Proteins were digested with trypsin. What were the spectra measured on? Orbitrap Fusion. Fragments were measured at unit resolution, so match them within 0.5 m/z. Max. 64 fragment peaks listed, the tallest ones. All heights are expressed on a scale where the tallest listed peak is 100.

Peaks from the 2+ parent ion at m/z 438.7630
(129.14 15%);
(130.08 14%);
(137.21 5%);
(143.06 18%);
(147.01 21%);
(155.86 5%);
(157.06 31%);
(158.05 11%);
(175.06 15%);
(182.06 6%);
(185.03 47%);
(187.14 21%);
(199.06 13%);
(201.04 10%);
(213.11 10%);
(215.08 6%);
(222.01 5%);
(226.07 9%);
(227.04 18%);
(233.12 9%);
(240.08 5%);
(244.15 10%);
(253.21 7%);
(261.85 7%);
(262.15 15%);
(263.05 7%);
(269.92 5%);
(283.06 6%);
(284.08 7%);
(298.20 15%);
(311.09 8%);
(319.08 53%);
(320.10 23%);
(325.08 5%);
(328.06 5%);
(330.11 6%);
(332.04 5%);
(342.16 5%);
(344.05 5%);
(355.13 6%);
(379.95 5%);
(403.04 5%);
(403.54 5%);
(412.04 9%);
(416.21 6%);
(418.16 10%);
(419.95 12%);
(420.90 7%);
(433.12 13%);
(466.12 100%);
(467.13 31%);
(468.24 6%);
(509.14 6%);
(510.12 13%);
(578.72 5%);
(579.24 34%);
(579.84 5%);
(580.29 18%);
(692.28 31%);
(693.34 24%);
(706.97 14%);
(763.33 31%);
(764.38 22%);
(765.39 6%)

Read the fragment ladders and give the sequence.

Taking the precursor at m/z 438.7630 with its charge of 2+, we get a neutral mass of 875.511 Da.

y-ion ladder, read starting at the C-terminus, from H2O plus a proton (19.018):
y1 147.01: +127.99 = K/Q
y2 262.15: +115.14 = D
y3 319.08: +56.93 = G
y4 466.12: +147.04 = F
y5 579.24: +113.12 = L/I
y6 692.28: +113.04 = L/I
y7 763.33: +71.05 = A
What is left from the last y ion to MH+: 113.19 = L/I

Starting from a proton (1.007), the b series reads from the N-terminus:
b2 185.03: +184.02 = possibly A + L/I, or P + S (order not shown)
b3 298.20: +113.17 = L/I

Spectrum assigned to IALLFGDK (calc. 875.512 Da). The mass differences alone cannot distinguish L from I or K from Q.

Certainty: secure, 99%
Fragment ions: y1 = 147.01; a2 = 157.06; b2 = 185.03; y2 = 262.15; b3 = 298.20; y3 = 319.08; y4 = 466.12; y4 13C = 467.13; y5 = 579.24; y6 = 692.28; y7 = 763.33